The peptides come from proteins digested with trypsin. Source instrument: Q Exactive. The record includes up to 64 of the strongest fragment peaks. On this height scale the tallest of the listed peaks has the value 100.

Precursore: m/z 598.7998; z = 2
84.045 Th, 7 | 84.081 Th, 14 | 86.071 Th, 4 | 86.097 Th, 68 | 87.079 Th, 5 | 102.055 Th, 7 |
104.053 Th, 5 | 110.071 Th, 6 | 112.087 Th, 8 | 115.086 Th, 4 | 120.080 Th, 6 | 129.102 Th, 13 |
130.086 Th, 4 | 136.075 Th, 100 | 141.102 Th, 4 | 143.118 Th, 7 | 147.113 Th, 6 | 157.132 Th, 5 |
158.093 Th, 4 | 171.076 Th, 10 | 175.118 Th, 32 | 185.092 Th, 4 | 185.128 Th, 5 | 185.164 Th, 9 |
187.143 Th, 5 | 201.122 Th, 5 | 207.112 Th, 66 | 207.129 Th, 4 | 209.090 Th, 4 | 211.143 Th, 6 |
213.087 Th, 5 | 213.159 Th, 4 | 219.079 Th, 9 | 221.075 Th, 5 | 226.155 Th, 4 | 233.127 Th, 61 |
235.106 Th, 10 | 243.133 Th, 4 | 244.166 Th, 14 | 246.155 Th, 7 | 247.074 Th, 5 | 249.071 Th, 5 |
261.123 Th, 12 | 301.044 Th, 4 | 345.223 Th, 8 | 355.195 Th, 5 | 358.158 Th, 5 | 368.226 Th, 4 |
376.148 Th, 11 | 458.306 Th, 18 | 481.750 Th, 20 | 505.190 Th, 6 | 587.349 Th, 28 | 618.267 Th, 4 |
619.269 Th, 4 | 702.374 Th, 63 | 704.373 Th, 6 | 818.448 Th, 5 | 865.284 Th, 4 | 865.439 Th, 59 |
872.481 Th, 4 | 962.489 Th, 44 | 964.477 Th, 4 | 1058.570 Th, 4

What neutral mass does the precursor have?
Taking the proton mass 1.00728 off the m/z and then multiplying by 2 gives 1195.585 Da.

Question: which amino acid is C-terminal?
Residue: arginine (R).

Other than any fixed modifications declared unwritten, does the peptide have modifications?
No reportable modification.

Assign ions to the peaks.
imm. Y = 136.08, imm. L/I = 86.10, a2 = 207.11, y6 = 702.37, int(YP-28) = 233.13, y7 = 865.44, y8 = 962.49, y1 = 175.12, y5 = 587.35, y8^2+ = 481.75, y4 = 458.31, int(YP) = 261.12, int(PYD) = 376.15, b2 = 235.11, int(LV-28) = 185.16, imm. R-17 = 112.09, y3 = 345.22, y2 = 246.16, imm. E-18 = 84.05, imm. E = 102.06, int(PYDE) = 505.19, int(DEL) = 358.16, int(EL) = 243.13, int(LV) = 213.16, y1-17 = 158.09

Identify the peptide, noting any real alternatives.
AYPYDELVAR [0.99]

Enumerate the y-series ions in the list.
y1, y2, y3, y4, y5, y6, y7 and y8.